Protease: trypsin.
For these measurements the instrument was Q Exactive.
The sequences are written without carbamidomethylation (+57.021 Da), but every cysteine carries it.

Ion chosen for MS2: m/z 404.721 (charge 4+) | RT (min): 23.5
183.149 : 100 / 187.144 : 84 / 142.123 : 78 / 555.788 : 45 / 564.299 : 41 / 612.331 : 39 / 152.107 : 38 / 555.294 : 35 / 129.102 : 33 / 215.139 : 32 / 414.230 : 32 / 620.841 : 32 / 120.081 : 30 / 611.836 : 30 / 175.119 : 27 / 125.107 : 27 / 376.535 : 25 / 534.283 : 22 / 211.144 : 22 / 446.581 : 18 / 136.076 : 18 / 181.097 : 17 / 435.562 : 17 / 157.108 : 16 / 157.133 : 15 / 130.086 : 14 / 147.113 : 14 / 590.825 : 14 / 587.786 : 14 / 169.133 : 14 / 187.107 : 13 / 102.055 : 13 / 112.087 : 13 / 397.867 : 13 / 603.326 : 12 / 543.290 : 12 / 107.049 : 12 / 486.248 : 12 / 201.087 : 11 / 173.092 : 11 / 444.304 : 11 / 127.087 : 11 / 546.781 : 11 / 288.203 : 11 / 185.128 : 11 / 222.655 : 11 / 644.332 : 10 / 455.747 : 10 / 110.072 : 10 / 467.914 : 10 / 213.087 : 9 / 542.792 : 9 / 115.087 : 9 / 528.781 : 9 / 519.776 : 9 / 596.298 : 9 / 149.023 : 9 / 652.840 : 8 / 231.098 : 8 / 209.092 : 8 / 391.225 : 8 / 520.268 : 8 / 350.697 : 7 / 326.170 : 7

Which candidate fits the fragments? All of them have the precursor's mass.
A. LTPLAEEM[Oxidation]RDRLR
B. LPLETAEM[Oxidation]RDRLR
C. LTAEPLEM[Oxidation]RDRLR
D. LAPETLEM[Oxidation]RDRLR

A
Matching b and y ions: 10 for A, 5 for B, 6 for C and 6 for D.

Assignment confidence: 99%
Explained peaks:
| m/z | ion |
|---|---|
| 102.055 | immonium E |
| 112.087 | immonium R-NH3 |
| 157.108 | y1-H2O |
| 175.119 | y1 |
| 187.144 | a2 |
| 215.139 | b2 |
| 222.655 | y3(2+) |
| 288.203 | y2 |
| 397.867 | y9(3+) |
| 435.562 | y10(3+) |
| 444.304 | y3 |
| 467.914 | y11(3+) |
| 520.268 | b9-H2O(2+) |
| 564.299 | y9-CH4SO(2+) |
| 587.786 | y9-NH3(2+) |
| 596.298 | y9(2+) |
| 620.841 | y10-CH4SO(2+) |
| 644.332 | y10-NH3(2+) |
| 652.840 | y10(2+) |